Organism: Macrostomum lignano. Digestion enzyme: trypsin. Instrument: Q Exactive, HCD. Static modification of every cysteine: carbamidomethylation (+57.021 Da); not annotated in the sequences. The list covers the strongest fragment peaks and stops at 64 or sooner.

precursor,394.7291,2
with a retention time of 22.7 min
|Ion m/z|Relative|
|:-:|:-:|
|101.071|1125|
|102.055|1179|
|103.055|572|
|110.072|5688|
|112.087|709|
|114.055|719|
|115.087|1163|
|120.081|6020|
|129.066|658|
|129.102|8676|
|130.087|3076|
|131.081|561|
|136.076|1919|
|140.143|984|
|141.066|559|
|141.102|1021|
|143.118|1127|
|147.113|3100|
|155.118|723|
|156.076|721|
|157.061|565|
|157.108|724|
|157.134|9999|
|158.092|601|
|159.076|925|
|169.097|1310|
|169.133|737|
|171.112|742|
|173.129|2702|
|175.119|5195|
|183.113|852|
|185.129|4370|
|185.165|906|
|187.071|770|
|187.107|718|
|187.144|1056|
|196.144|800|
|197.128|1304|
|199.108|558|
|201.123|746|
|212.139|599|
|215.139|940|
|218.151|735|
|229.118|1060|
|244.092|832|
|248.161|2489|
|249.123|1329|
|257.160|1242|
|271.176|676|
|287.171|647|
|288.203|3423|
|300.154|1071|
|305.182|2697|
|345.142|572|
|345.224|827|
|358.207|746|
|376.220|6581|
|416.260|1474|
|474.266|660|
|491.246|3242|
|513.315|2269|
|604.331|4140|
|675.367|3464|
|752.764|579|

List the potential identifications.
#1 LAIDAGTK (near certain, 99%)

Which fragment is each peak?
mz,ion
157.134,a_2+
129.102,y_1-H2O+
376.220,y_4+
185.129,b_2+
604.331,y_6+
675.367,y_7+
491.246,y_5+
147.113,y_1+
130.087,y_1-NH3+
305.182,y_3+
248.161,y_2+
300.154,int(AID)
244.092,int(DAG)
358.207,y_4-H2O+
287.171,y_3-H2O+
345.142,int(DAGT)

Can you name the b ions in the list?
b2.

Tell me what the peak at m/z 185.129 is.
What appears at m/z 185.129 is b_2+, namely the first 2 residues (LA), charge 1+.

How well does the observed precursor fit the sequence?
The calculated m/z comes out at 394.7293, for an error of -0.4 ppm.

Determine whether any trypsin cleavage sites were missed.
Zero.